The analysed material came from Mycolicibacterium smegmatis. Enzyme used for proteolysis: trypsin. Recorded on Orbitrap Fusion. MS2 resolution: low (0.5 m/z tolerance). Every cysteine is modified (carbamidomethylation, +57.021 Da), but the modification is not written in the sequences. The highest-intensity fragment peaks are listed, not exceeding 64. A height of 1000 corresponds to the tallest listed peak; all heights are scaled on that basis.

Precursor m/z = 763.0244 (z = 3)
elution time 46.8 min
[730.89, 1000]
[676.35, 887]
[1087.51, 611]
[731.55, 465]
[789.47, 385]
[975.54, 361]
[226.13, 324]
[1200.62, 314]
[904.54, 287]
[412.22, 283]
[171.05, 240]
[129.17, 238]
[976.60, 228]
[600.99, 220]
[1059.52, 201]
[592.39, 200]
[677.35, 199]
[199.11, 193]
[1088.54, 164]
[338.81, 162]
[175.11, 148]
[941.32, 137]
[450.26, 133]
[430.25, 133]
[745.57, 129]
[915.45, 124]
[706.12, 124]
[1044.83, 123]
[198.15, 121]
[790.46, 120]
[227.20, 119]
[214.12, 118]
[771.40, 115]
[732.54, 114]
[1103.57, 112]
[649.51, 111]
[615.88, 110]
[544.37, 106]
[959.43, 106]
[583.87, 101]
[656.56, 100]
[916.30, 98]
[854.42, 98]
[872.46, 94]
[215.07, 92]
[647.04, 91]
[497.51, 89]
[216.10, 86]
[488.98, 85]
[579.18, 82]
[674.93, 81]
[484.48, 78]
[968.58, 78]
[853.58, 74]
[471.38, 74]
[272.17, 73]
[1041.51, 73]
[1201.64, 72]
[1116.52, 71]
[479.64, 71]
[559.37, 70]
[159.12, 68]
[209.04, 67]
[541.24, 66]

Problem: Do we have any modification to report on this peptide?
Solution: No, there is none to report.

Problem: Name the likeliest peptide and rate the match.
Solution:
1. TPADRDDTSQPQADIPEQFR, 0.99

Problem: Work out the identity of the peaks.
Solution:
171.05 a2
175.11 y1
199.11 b2
338.81 y5^2+
450.26 y3
541.24 b5
544.37 b10^2+
579.18 y4
583.87 b11-18^2+
600.99 y10^2+
676.35 y5
677.35 y5 isotope
771.40 b7
789.47 y6
790.46 y6 isotope
854.42 b8-18
872.46 b8
904.54 y7
941.32 b9-18
959.43 b9
975.54 y8
976.60 y8 isotope
1087.51 b10
1088.54 b10 isotope
1103.57 y9
1200.62 y10
1201.64 y10 isotope

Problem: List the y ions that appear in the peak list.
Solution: y1, y3, y4, y5, y6, y7, y8, y9 and y10.

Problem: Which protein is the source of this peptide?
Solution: Lysine--tRNA ligase (lysS1, I7FU37), residues 13 to 32; the same sequence is also encoded elsewhere (other genes: 1).